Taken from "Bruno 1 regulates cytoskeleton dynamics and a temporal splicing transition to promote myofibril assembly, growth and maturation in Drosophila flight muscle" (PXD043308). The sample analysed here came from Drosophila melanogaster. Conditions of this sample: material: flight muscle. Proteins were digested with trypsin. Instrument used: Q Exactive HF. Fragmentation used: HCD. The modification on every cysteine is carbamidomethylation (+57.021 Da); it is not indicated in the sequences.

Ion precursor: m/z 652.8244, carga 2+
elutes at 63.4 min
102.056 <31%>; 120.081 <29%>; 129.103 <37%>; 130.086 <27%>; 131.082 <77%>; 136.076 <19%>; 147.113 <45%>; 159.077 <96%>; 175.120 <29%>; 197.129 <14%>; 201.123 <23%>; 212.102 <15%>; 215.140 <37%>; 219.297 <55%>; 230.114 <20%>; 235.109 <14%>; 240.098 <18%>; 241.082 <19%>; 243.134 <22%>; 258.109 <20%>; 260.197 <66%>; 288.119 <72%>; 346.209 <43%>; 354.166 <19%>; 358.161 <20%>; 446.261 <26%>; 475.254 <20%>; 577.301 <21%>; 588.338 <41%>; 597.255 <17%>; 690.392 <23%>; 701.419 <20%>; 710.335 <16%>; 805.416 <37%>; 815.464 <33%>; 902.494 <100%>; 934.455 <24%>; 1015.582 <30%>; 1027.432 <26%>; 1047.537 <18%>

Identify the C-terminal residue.
K (lysine).

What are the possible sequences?
- QELEDLMADIK (prob. 0.99)

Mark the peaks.
y2 = 260.197, y1 = 147.113, y1-H2O = 129.103, y7 = 805.416, imm(E) = 102.056, y1-NH3 = 130.086, b9-H2O = 1027.432, y4 = 446.261, y8 = 934.455, y6 = 690.392, y5 = 577.301, int. LED = 358.161, a2 = 230.114, b2 = 258.109, b2-NH3 = 241.082, b3-NH3 = 354.166, y9 = 1047.537, b2-H2O = 240.098, b5-H2O = 597.255, b6-H2O = 710.335

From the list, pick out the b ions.
b2.

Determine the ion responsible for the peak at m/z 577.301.
m/z 577.301 is y5: the last 5 residues (MADIK), charge 1+.

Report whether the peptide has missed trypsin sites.
The peptide contains none.

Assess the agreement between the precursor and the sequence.
Calculation gives m/z 652.8238, hence an error of +1.0 ppm.